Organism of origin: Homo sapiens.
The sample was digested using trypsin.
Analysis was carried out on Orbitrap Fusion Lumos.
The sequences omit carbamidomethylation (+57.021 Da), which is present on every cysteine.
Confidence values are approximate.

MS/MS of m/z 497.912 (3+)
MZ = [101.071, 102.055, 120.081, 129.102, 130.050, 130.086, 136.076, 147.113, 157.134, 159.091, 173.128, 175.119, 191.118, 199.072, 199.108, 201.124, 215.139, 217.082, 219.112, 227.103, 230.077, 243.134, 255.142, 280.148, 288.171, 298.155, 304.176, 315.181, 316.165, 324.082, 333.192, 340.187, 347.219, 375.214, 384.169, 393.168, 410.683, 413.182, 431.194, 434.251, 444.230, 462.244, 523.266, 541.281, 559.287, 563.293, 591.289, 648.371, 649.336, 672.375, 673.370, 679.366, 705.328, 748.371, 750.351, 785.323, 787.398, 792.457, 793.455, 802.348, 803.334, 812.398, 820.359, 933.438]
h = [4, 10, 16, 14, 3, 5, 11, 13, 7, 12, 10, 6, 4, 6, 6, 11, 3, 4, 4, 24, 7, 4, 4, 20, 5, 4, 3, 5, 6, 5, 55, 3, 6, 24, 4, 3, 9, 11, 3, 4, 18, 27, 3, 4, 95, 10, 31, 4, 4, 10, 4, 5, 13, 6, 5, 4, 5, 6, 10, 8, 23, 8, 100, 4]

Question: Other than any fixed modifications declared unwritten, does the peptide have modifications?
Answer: No, there is none to report.

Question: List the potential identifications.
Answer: RFASENDLPEWK 0.99

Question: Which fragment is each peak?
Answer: 102.055 [immonium E] | 120.081 [immonium F] | 129.102 [y1-18] | 130.086 [y1-17] | 147.113 [y1] | 159.091 [immonium W] | 191.118 [int. FA-28] | 199.072 [int. SE-18] | 199.108 [int. PE-28] | 217.082 [int. SE] | 219.112 [int. FA] | 227.103 [int. PE] | 230.077 [int. ND] | 280.148 [y4^2] | 304.176 [b2] | 315.181 [y2-18] | 316.165 [y2-17] | 333.192 [y2] | 340.187 [int. LPE] | 347.219 [a3] | 375.214 [b3] | 410.683 [b7^2] | 413.182 [int. PEW] | 434.251 [a4] | 462.244 [b4] | 541.281 [y4-18] | 559.287 [y4] | 563.293 [a5] | 591.289 [b5] | 672.375 [y5] | 705.328 [b6] | 787.398 [y6] | 802.348 [b7-18] | 803.334 [b7-17] | 820.359 [b7] | 933.438 [b8]

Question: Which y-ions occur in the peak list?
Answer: y1, y2, y4, y5 and y6.

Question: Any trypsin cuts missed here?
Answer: Yes: after R1 (1 in all).

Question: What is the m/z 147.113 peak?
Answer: It is y1 at m/z 147.113: the last residue (K), charge 1+.